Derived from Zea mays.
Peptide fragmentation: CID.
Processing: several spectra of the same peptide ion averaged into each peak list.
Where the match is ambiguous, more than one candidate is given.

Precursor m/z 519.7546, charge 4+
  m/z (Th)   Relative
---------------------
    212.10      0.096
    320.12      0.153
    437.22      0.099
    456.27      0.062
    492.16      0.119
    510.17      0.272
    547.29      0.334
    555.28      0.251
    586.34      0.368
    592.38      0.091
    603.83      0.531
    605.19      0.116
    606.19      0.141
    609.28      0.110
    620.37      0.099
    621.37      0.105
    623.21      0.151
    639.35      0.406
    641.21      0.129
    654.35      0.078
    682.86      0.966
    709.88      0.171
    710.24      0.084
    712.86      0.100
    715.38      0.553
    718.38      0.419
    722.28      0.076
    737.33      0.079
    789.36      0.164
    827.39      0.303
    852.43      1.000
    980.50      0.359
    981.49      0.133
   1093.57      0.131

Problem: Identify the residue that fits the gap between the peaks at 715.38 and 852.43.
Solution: With a residue mass of 137.06, histidine (H) matches the gap of 137.05.

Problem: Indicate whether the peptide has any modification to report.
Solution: Yes - deamidation on N4.

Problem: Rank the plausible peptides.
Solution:
#1 YSSN(+0.98)GMASALIQHEWRPK (99%)

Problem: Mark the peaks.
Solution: 320.12 [b3-H2O], 492.16 [b5-H2O], 510.17 [b5], 547.29 [y8 2+], 586.34 [y4], 603.83 [y9 2+], 609.28 [HEWR internal], 623.21 [b6-H2O], 639.35 [y10 2+], 641.21 [b6], 682.86 [y11 2+], 715.38 [y5], 718.38 [y12 2+], 852.43 [y6], 980.50 [y7], 1093.57 [y8]

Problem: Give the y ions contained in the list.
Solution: y4, y5, y6, y7, y8, y9, y10, y11 and y12.

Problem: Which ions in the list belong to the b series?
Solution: b5 and b6.

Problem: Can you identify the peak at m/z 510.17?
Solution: m/z 510.17 is b5: the first 5 residues (YSSNG), charge 1+.